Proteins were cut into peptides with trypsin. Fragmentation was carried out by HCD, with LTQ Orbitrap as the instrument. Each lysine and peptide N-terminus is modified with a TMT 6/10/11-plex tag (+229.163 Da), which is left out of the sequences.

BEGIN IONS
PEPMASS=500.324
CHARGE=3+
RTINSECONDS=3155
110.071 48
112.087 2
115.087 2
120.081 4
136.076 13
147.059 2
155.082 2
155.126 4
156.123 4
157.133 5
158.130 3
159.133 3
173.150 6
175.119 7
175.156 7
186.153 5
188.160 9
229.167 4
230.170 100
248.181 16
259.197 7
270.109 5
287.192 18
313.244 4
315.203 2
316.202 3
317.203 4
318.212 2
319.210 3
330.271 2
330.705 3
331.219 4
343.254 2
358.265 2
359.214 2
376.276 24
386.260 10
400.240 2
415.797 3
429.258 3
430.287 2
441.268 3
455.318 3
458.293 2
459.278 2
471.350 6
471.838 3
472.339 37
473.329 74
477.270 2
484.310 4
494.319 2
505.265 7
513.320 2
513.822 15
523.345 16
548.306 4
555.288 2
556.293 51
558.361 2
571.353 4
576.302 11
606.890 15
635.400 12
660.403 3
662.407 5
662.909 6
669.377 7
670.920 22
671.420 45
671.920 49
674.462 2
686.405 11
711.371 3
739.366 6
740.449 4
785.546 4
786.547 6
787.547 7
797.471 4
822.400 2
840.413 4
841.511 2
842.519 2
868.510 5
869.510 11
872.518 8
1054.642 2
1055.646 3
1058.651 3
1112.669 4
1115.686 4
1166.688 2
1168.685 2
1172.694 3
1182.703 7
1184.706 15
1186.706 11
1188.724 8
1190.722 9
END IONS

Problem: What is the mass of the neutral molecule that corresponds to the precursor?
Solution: 1497.950 Da, the result of (m/z minus 1.00728) times 3.

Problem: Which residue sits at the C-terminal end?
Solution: Lysine, written K.

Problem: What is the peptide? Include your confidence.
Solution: GPGDLKPK
Estimated probability: 99%
Other contenders: n/a

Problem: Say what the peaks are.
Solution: 376.28: y1, 473.33: y2, 415.80: y3++, 472.34: y4++, 558.36: y6++, 606.89: y7++, 287.19: b1, 441.27: b3, 556.29: b4, 669.38: b5, 513.82: b6++, 358.27: y1-H2O, 455.32: y2-H2O, 259.20: a1, 494.32: precursor-H2O+++, 270.11: internal PGD, 740.45: internal PGDLK, 230.17: tag ion

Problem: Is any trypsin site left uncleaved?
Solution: None.

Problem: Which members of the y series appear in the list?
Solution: y1, y2, y3, y4, y6 and y7.